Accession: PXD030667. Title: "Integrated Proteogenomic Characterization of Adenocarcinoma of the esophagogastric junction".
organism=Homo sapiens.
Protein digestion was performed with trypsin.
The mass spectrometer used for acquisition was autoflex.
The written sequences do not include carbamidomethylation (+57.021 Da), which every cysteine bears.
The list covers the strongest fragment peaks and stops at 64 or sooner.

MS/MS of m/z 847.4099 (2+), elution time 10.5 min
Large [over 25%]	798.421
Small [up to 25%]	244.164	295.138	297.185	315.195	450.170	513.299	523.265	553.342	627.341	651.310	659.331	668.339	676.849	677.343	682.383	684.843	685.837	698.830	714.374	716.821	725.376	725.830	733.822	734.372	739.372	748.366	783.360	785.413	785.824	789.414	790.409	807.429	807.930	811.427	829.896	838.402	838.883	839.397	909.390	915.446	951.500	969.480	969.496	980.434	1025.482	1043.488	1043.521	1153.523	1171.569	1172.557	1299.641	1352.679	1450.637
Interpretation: KVS[Phospho]KQEEASGGPTAPK - very high, 99%
Modified residues: phosphorylation on S3
Elemental formula: C68H117N20O28P
Backbone bonds with an ion: 11 of 15
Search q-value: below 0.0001
From protein: Vasodilator-stimulated phosphoprotein (VASP, P50552)
Protein's organism: Homo sapiens
Observed mass: 1692.805 Da
Residues the ladder does not order: P12-T13, P15-K16
Fragment matches:
y2+ 244.164
b3-H3PO4+ 297.185
y3+ 315.195
y5+ 513.299
b4+ 523.265
b5-H3PO4+ 553.342
y7+ 627.341
b5+ 651.310
b14-H3PO4++ 676.849
b6-H3PO4+ 682.383
y14-H3PO4++ 684.843
y8+ 714.374
b14-H2O++ 716.821
b15-H3PO4++ 725.376
b14++ 725.830
y14++ 733.822
y15-H3PO4++ 734.372
y15++ 783.360
y9+ 785.413
precursor-H3PO4++ 798.421
b7-H3PO4+ 811.427
precursor-H2O++ 838.402
precursor-NH3++ 838.883
b7+ 909.390
b9-H3PO4+ 969.496
b8+ 980.434
y11-H2O+ 1025.482
y11+ 1043.488
y12-H2O+ 1153.523
y12+ 1171.569
y13+ 1299.641
b14-H3PO4+ 1352.679
b14+ 1450.637